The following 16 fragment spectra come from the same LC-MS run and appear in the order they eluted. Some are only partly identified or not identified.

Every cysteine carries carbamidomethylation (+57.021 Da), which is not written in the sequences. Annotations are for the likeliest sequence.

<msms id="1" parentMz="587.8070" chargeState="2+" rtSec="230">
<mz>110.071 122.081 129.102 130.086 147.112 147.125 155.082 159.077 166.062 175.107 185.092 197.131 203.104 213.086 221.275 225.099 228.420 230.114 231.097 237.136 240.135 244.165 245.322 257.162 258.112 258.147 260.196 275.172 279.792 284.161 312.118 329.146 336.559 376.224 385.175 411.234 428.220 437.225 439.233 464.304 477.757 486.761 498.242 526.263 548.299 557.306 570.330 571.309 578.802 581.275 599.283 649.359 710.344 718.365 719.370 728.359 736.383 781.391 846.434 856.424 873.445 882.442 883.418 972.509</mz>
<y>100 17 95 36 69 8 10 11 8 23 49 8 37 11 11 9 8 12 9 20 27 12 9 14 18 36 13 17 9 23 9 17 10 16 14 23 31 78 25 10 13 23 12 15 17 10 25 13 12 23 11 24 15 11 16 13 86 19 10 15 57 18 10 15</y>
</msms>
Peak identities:
- y1, 147.11
- y2, 275.17
- y3, 376.22
- y5, 548.30
- y6, 649.36
- y7, 736.38
- y8, 873.45
- y8²⁺, 437.23
- y9, 972.51
- y9²⁺, 486.76
- b2, 203.10
- b4, 439.23
- b5, 526.26
- b7, 728.36
- y1-H2O, 129.10
- y1-NH3, 130.09
- y2-H2O, 257.16
- y2-NH3, 258.15
- y7-H2O, 718.37
- y7-NH3, 719.37
- y8-NH3, 856.42
- y8-H2O²⁺, 428.22
- y9-H2O²⁺, 477.76
- b2-H2O, 185.09
- b3-H2O, 284.16
- b7-H2O, 710.34
- b8-H2O, 781.39
- b9-H2O, 882.44
- a2, 175.11
- a4, 411.23
- precursor-H2O²⁺, 578.80
- internal-HS, 225.10
- internal-TQ, 230.11
- internal-VH, 237.14
- immonium H, 110.07
Possible peptides:
- TTVHSTTATQK (99%)
Monoisotopic mass: 1173.5990 Da
Precursor mass error: +0.4 ppm

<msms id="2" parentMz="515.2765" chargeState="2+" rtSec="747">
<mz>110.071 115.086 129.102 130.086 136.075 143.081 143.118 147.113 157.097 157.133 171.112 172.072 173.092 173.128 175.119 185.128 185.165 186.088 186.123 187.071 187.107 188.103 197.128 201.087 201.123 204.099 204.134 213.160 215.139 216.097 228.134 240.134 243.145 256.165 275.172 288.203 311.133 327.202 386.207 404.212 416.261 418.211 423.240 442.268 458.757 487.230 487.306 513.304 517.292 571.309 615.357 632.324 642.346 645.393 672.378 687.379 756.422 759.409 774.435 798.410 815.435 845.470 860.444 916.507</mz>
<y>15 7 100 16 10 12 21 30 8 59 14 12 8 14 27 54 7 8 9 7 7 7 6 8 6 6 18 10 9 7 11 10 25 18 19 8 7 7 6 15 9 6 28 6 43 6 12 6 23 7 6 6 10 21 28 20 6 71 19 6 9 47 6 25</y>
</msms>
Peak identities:
- y1, 175.12
- y2, 288.20
- y4, 416.26
- y6, 615.36
- y7, 672.38
- y8, 759.41
- b3, 172.07
Possible peptides:
- GGGVSGQAGAIR (99%)
Monoisotopic mass: 1028.5363 Da
Precursor mass error: +2.1 ppm

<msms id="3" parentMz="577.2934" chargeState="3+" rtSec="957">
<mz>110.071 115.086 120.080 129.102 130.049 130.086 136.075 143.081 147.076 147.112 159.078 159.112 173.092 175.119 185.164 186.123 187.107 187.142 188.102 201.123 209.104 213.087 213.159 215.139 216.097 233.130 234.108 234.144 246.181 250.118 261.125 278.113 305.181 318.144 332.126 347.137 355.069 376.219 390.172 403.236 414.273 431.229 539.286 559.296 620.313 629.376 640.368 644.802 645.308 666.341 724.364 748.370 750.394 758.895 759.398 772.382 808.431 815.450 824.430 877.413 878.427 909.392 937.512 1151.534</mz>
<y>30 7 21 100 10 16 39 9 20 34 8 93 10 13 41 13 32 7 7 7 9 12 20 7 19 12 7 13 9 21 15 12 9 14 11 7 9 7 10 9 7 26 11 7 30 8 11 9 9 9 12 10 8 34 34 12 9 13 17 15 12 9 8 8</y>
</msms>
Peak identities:
- y1, 147.11
- y2, 234.14
- y3, 305.18
- y4, 376.22
- y5, 539.29
- y7, 724.36
- y12, 1151.53
- y13²⁺, 644.80
- y16²⁺, 772.38
- b2, 187.11
- b8, 750.39
- y1-H2O, 129.10
- y1-NH3, 130.09
- a2, 159.11
- immonium H, 110.07
- immonium Y, 136.08
- y13²⁺ M+1, 645.31
Possible peptides:
- SVVGVHGNAGQANYAASK (99%)
Monoisotopic mass: 1728.8543 Da
Precursor mass error: +2.3 ppm

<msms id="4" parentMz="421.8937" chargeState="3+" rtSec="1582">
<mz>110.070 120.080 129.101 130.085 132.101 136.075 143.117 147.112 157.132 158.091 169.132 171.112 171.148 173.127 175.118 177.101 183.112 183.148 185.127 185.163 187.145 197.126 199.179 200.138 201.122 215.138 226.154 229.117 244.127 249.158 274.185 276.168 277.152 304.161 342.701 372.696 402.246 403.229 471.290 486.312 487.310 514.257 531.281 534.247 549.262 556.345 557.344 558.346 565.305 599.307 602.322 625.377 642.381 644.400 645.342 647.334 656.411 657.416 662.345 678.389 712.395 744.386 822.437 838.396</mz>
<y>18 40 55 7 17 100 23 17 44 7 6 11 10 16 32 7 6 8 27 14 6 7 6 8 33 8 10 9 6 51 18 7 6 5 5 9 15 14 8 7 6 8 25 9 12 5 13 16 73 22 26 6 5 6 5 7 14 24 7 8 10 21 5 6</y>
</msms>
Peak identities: -
Possible peptides: none found

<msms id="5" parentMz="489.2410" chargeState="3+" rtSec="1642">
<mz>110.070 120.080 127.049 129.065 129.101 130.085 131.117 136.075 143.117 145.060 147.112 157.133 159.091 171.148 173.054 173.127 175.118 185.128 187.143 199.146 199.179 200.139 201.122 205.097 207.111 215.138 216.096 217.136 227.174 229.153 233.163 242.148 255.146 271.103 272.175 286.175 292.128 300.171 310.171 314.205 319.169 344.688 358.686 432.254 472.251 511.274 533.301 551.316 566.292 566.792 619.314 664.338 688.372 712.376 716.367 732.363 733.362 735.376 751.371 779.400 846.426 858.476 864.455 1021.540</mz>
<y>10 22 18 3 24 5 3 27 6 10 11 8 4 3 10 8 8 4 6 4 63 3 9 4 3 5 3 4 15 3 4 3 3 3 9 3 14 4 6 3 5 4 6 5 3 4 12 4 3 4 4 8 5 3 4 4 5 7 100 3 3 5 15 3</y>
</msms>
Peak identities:
- y1, 147.11
- y2, 310.17
- y4, 551.32
- y5, 688.37
- y5²⁺, 344.69
- y7, 858.48
- y8, 1021.54
- y8²⁺, 511.27
- b2, 173.05
- y1-H2O, 129.10
- y1-NH3, 130.09
- y4-H2O, 533.30
- y9-NH3²⁺, 566.79
- a2, 145.06
- immonium H, 110.07
- immonium Y, 136.08
Possible peptides:
- GDGSQYGIHLQYK (95%)
Monoisotopic mass: 1464.6997 Da
Precursor mass error: +1.0 ppm

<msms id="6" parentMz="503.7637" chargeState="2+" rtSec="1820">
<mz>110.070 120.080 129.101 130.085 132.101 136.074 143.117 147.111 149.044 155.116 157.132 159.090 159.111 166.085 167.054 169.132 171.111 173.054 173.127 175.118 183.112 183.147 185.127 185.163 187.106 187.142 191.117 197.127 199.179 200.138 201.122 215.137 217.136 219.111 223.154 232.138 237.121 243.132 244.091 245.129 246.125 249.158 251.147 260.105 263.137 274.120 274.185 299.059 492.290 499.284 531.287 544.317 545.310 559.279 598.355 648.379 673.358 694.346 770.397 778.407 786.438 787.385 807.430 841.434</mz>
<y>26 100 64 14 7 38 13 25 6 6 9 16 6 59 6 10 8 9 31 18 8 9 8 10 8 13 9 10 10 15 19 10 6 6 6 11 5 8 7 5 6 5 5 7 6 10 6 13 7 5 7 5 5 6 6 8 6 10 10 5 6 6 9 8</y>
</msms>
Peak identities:
- y1, 166.09
- y2, 237.12
- b2, 200.14
- b5, 499.28
- b6, 598.36
- b8, 770.40
- b9, 841.43
- y2-H2O, 219.11
- b2-NH3, 183.11
- internal-DGA, 244.09
- immonium F, 120.08
Possible peptides:
- KAELGVDGAF (99%)
Monoisotopic mass: 1005.5131 Da
Precursor mass error: -0.3 ppm

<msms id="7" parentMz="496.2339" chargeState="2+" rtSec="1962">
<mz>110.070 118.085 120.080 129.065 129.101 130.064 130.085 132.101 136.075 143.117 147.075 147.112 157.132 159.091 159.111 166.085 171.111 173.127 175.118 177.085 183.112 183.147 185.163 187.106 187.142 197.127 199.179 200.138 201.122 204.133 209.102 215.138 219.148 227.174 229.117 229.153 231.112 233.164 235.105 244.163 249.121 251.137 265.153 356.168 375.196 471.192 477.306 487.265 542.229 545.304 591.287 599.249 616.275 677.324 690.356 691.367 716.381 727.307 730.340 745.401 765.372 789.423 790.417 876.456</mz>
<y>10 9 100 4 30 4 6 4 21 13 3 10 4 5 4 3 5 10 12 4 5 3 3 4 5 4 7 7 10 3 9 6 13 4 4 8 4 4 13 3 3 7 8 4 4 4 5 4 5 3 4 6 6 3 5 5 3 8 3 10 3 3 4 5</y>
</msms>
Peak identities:
- y1, 118.09
- y2, 265.15
- b2, 209.10
- b3, 356.17
- b4, 471.19
- b5, 542.23
- b6, 599.25
- b7, 727.31
- y3-H2O, 375.20
- immonium H, 110.07
- immonium F, 120.08
Possible peptides:
- AHFDAGQFV (90%)
Monoisotopic mass: 990.4559 Da
Precursor mass error: -2.7 ppm

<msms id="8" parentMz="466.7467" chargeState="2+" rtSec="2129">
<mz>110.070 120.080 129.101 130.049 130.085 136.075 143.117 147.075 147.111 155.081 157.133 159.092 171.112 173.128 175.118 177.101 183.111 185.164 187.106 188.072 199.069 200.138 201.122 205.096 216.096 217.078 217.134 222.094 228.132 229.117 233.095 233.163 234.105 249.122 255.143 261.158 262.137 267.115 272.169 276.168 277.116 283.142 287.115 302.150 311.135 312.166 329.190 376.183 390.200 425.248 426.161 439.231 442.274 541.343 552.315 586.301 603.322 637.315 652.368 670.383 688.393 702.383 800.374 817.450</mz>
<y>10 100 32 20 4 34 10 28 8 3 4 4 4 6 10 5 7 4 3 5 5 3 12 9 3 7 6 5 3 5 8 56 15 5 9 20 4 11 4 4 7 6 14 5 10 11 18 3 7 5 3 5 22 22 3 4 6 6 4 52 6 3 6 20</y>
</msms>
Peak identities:
- y1, 147.08
- y2, 234.11
- b2, 276.17
- b3, 439.23
- b4, 586.30
- y1-NH3, 130.05
- y2-H2O, 216.10
- y2-NH3, 217.08
- internal-KYFL, 552.32
- immonium F, 120.08
- immonium Y, 136.08
Possible peptides:
- FKYFLSQ (60%)

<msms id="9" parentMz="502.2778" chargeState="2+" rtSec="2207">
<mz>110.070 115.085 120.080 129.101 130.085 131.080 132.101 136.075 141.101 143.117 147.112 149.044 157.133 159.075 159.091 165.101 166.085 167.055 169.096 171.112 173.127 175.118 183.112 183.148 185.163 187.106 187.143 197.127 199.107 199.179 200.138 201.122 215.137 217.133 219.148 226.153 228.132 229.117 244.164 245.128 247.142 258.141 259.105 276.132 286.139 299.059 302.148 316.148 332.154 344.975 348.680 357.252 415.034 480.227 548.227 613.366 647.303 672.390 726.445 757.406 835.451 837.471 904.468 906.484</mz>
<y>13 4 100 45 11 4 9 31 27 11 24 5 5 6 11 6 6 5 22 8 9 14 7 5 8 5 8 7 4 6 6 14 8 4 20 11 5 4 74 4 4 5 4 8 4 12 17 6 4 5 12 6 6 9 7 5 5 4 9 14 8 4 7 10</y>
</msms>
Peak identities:
- y1, 147.11
- y2, 244.16
- y3, 357.25
- y6, 672.39
- y7, 835.45
- y8, 906.48
- b2, 169.10
- b3, 332.15
- b5, 548.23
- b6, 647.30
- y1-H2O, 129.10
- y1-NH3, 130.09
- y2-H2O, 226.15
- a2, 141.10
- internal-SEV, 316.15
- immonium Y, 136.08
Possible peptides:
- PAYSEVLPK (99%)
Monoisotopic mass: 1002.5386 Da
Precursor mass error: +2.4 ppm

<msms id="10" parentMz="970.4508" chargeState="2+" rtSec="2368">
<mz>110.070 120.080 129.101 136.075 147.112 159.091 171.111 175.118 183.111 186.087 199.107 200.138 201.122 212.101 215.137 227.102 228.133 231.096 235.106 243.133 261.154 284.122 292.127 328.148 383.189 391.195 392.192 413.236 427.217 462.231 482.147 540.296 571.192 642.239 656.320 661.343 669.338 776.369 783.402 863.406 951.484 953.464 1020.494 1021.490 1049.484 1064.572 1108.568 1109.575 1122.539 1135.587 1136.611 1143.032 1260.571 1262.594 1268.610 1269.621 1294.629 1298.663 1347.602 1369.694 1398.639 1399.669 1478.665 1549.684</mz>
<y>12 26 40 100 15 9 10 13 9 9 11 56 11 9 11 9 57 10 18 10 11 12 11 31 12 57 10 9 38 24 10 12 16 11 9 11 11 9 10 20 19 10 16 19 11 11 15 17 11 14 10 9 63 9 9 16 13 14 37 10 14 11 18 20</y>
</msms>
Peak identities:
- y1, 147.11
- y2, 261.15
- y6, 661.34
- y7, 776.37
- y8, 863.41
- y9, 1049.48
- y11, 1260.57
- y12, 1347.60
- y13, 1478.67
- y14, 1549.68
- b2, 228.13
- b3, 391.20
- b4, 462.23
- y1-H2O, 129.10
- a2, 200.14
- internal-PN, 212.10
- internal-YA, 235.11
- immonium Y, 136.08
- immonium W, 159.09
Possible peptides:
- NLYAMSPNWSDESALNK (99%)
Monoisotopic mass: 1938.8782 Da
Precursor mass error: +4.6 ppm

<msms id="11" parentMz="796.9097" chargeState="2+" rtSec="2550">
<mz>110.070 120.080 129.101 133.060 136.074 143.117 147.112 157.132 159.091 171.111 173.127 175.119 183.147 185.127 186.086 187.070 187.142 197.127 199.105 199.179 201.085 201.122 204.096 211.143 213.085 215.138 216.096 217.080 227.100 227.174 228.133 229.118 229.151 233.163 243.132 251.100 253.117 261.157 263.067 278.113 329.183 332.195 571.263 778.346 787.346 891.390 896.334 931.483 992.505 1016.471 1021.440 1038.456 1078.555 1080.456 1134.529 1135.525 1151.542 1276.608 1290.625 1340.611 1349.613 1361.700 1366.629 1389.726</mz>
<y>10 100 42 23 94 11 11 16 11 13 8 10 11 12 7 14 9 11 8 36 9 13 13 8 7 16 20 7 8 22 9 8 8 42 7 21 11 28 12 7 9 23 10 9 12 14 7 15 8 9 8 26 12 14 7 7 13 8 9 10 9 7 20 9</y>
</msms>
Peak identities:
- y1, 133.06
- y2, 204.10
- y8, 891.39
- y9, 1038.46
- y10, 1151.54
- y12, 1366.63
- b2, 227.17
- y2-H2O, 186.09
- y2-NH3, 187.07
- y9-NH3, 1021.44
- y12-NH3, 1349.61
- a2, 199.18
- immonium F, 120.08
Possible peptides:
- LISQLFGDREMVAN (90%)
Monoisotopic mass: 1591.8028 Da
Precursor mass error: +1.3 ppm

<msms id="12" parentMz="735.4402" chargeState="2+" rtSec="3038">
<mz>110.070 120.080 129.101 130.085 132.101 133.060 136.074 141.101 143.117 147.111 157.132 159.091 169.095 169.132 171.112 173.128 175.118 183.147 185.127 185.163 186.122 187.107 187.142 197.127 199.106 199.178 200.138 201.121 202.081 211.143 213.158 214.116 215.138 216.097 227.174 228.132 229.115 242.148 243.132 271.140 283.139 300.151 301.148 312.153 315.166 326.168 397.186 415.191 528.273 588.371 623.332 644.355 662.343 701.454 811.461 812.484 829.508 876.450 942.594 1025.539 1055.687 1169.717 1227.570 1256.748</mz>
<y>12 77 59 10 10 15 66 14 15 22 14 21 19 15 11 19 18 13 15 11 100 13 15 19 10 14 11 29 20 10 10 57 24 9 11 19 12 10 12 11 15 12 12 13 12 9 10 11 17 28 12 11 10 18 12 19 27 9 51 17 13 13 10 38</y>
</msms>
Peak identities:
- y1, 147.11
- y6, 588.37
- y7, 701.45
- y8, 829.51
- y9, 942.59
- y10, 1055.69
- y11, 1169.72
- y12, 1256.75
- b2, 214.12
- b3, 301.15
- b4, 415.19
- b5, 528.27
- y1-H2O, 129.10
- y1-NH3, 130.09
- y8-NH3, 812.48
- b3-H2O, 283.14
- b4-H2O, 397.19
- a2, 186.12
- internal-GGT, 216.10
- internal-LGG, 228.13
- internal-SNI, 315.17
Possible peptides:
- NVSNIIQLGGTILK (99%)
Monoisotopic mass: 1468.8613 Da
Precursor mass error: +3.1 ppm

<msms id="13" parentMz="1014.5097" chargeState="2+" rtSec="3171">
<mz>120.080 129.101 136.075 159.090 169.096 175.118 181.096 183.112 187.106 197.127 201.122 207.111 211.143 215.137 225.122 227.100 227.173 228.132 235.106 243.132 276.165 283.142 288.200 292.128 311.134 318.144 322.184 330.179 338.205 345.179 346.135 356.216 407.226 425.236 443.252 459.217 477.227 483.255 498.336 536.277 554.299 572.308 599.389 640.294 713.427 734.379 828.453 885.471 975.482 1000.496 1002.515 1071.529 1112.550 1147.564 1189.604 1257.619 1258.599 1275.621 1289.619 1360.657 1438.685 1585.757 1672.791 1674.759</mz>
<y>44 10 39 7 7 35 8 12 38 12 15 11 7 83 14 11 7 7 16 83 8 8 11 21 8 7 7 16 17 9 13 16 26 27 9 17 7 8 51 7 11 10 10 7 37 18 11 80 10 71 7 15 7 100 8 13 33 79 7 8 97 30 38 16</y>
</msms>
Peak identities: -
Possible peptides: no reliable match

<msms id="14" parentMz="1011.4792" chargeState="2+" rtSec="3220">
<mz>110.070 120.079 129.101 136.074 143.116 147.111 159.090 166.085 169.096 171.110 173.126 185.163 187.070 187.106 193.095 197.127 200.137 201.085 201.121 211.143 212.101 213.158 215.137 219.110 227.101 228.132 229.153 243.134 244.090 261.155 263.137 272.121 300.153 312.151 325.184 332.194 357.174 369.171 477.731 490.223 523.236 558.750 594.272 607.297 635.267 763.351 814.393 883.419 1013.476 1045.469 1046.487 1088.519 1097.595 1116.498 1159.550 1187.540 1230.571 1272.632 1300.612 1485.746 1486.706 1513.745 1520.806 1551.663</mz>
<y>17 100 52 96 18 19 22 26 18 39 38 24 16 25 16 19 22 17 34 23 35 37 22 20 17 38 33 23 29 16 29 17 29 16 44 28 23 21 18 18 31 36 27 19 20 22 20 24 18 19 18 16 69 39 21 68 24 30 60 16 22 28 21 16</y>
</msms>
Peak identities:
- y1, 166.09
- b8, 814.39
- b10, 1045.47
- b10²⁺, 523.24
- b11, 1116.50
- b11²⁺, 558.75
- b12, 1187.54
- b12²⁺, 594.27
- b13, 1300.61
- b15, 1486.71
- y2-H2O, 219.11
- b16-H2O²⁺, 763.35
- a13, 1272.63
- internal-GEG, 244.09
- internal-AAE, 272.12
- internal-IGE, 300.15
- internal-IGEG, 357.17
- immonium F, 120.08
Possible peptides:
- RGLTDAAECAAAIGEGLEAF (75%)

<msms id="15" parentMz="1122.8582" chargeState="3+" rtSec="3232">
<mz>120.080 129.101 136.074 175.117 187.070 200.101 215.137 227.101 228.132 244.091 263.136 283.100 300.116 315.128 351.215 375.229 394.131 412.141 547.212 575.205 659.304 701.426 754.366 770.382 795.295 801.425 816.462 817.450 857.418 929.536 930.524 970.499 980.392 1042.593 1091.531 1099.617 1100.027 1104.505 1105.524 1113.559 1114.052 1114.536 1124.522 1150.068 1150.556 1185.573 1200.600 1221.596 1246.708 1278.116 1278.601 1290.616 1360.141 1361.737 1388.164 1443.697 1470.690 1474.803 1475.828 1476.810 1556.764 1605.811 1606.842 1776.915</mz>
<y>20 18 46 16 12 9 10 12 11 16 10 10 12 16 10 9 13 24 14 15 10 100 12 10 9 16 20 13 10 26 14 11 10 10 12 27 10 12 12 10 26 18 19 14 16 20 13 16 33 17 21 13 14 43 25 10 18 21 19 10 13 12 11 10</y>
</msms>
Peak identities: -
Possible peptides: no peptide assigned

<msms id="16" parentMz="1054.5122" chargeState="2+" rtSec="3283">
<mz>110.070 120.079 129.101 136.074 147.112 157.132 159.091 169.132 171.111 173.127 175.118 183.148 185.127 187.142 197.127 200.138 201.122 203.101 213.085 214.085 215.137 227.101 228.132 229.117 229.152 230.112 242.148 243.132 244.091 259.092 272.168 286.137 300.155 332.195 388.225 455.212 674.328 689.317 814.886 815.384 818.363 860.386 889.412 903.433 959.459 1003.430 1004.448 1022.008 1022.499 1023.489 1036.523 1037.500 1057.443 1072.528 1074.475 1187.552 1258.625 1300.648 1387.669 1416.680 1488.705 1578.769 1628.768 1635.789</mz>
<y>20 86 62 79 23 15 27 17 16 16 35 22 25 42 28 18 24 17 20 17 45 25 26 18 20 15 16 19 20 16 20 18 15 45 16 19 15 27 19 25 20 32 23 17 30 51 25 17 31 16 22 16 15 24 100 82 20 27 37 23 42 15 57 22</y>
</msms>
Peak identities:
- y1, 175.12
- y2, 272.17
- y6, 674.33
- y8, 860.39
- y9, 959.46
- y10, 1072.53
- y11, 1258.63
- y13, 1416.68
- y15, 1628.77
- y15²⁺, 814.89
- b2, 185.13
- b3, 332.20
- a2, 157.13
- internal-VGE, 286.14
- immonium F, 120.08
- immonium W, 159.09
- y15²⁺ M+1, 815.38
Possible peptides:
- ALFM[Oxidation]PN[Deamidated]GTWIVGEMAEAPR at M+1 (90%)
Monoisotopic mass: 2105.9914 Da

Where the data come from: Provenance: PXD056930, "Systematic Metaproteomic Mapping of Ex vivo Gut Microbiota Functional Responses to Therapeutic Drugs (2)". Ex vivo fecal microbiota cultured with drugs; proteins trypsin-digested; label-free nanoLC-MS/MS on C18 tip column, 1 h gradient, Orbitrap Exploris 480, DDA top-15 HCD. Sample conditions: organism: human gut metagenome; material: feces (ex vivo cultured gut microbiota). For digestion, trypsin was used. Spectra from Orbitrap Exploris 480, fragmentation method HCD.